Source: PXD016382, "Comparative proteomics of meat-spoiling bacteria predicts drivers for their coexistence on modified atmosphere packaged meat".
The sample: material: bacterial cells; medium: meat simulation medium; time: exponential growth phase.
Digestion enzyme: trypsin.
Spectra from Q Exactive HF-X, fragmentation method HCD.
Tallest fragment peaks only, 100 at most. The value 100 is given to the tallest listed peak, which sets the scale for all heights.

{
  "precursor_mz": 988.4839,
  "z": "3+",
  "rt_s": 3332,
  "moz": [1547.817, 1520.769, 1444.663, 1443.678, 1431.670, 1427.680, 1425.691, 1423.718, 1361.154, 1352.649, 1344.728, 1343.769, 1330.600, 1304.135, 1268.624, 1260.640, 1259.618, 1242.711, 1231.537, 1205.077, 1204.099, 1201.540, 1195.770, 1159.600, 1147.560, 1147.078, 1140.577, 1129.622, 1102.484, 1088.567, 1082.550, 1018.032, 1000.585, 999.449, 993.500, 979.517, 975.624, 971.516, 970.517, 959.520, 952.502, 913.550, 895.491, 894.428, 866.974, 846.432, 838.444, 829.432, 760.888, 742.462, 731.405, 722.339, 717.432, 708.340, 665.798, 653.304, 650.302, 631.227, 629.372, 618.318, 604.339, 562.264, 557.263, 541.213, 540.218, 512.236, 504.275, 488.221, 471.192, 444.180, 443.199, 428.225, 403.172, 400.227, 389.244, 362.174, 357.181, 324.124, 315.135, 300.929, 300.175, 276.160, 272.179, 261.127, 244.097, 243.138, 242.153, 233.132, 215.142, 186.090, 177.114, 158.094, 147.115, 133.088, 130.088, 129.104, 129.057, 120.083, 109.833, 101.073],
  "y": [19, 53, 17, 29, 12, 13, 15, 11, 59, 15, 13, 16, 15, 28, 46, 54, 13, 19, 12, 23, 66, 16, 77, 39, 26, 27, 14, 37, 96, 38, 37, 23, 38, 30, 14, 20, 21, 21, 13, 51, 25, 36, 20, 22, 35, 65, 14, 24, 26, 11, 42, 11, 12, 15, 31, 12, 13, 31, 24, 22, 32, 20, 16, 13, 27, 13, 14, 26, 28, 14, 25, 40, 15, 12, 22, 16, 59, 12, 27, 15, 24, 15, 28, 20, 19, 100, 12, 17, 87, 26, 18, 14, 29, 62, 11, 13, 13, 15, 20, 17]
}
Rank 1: IENAENEEMNRLPYTAEIDLNDLEK [99%]
Molecular formula: C125H199N33O48S; Calculated monoisotopic mass: 2962.3866 Da; Error: +14.6 ppm; Share of listed intensity explained: 54%; Protein match: Glutamine--fructose-6-phosphate aminotransferase [isomerizing] (glmS, A0A5F0MH84); Organism: Carnobacterium divergens; Order not fixed by the main ion series: none
Peak labels:
ion	m/z
y1-H2O	129.104
y1-NH3	130.088
y1	147.115
internal NA-CO	158.094
internal NA	186.090
a2	215.142
internal PY-CO	233.132
b2	243.138
internal EN	244.097
internal PY	261.127
y2	276.160
internal ENA	315.135
b3	357.181
internal PYT	362.174
y3	389.244
a4	400.227
b4	428.225
internal ENAE	444.180
y4	504.275
b5	557.263
y5	618.318
b6-H2O	653.304
b11++	665.798
b12++	722.339
y6	731.405
y13++	760.888
y7	846.432
y15++	895.491
y16++	952.502
y8	959.520
y17++	1018.032
y18++	1082.550
y9	1088.567
y19++	1147.078
y10	1159.600
y20++	1204.099
y21-H2O++	1259.618
y11	1260.640
y21++	1268.624
y22++	1304.135
b11	1330.600
y23-NH3++	1352.649
y23++	1361.154
y12	1423.718
y24++	1425.691
b12	1443.678
y13	1520.769